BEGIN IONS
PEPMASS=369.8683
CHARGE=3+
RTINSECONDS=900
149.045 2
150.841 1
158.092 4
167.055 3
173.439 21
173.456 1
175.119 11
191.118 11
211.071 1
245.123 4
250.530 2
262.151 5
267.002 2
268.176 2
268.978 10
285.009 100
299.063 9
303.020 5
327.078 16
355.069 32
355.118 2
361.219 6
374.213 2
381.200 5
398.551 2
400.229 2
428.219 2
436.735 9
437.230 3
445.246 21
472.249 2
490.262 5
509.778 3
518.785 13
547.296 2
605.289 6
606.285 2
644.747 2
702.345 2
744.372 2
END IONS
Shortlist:
* AFKRDEVSR [99%]
Chemical formula: C47H78N16O15; Theoretical neutral mass: 1106.5833 Da; Error: -0.2 ppm; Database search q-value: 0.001; Protein match: PhoH-like protein (CD630_24411, Q182C7); Order not shown by the fragments: none
Fragment ions: 175.119 (y1), 262.151 (y2), 361.219 (y3), 490.262 (y4), 605.289 (y5), 381.200 (y6++), 445.246 (y7++), 518.785 (y8++), 158.092 (y1-NH3), 245.123 (y2-NH3), 472.249 (y4-H2O), 436.735 (y7-NH3++), 509.778 (y8-H2O++), 191.118 (a2), 400.229 (internal-KRD), 547.296 (internal-FKRD)

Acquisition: The sample was prepared from Clostridioides difficile 630. Experimental condition: strain: 630; material: cell lysate; extract: RNA-bait pull-down eluate (streptavidin beads). Digestion of the proteins employed trypsin. Data were collected with HCD fragmentation on Orbitrap Fusion.